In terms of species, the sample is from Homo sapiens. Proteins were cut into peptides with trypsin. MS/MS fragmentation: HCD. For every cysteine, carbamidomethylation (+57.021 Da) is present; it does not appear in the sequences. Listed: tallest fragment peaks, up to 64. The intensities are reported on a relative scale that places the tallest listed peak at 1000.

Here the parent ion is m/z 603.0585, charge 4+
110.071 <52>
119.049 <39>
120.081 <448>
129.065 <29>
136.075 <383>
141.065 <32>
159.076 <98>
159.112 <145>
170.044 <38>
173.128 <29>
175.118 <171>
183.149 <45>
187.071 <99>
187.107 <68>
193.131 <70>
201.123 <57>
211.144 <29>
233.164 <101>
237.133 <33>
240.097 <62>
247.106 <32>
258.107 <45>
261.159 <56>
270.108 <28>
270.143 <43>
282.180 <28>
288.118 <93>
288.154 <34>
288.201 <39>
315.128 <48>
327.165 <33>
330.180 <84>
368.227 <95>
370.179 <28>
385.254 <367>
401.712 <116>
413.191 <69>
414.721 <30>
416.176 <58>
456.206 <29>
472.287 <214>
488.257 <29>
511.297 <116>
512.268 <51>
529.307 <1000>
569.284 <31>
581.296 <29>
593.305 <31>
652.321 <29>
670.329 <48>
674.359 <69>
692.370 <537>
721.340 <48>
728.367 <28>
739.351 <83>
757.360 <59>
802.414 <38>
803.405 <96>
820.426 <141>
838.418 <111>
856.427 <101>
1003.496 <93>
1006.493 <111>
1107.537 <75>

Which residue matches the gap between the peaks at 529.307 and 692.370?
The gap equals 163.063 and corresponds to tyrosine (Y), which has a residue mass of 163.063.

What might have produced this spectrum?
FQHVGTSVFLSVTGEQYGSPIR
P(correct): 0.99

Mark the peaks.
110.071	immonium H
120.081	immonium F
136.075	immonium Y
141.065	internal-GT-H2O
159.076	internal-GT
159.112	internal-SV-CO
173.128	internal-LS-CO
175.118	y1
183.149	internal-PI-CO
187.071	internal-GE
187.107	internal-SV
193.131	y3++
201.123	internal-LS
211.144	internal-PI
233.164	internal-FL-CO
237.133	internal-HV
240.097	internal-EQ-H2O
258.107	internal-EQ
261.159	internal-FL
270.108	internal-TGE-H2O
270.143	internal-TSV-H2O
288.118	internal-TGE
288.154	internal-TSV
288.201	y2
315.128	internal-GEQ
368.227	y3-NH3
370.179	b7-H2O++
385.254	y3
401.712	y7-H2O++
413.191	b3
416.176	internal-TGEQ
472.287	y4
511.297	y5-H2O
529.307	y5
569.284	b5
593.305	b11-H2O++
652.321	b6-H2O
670.329	b6
674.359	y6-H2O
692.370	y6
739.351	b7-H2O
757.360	b7
802.414	y7-H2O
803.405	y7-NH3
820.426	y7
838.418	b8-H2O
856.427	b8
1003.496	b9
1006.493	y9
1107.537	y10

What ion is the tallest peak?
m/z 529.307 represents y5, namely the last 5 residues (GSPIR), charge 1+.

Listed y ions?
y1, y2, y3, y4, y5, y6, y7, y9 and y10.

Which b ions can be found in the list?
b3, b5, b6, b7, b8 and b9.

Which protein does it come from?
Stromal cell-derived factor 2-like protein 1 (SDF2L1, Q9HCN8), residues 162 to 183.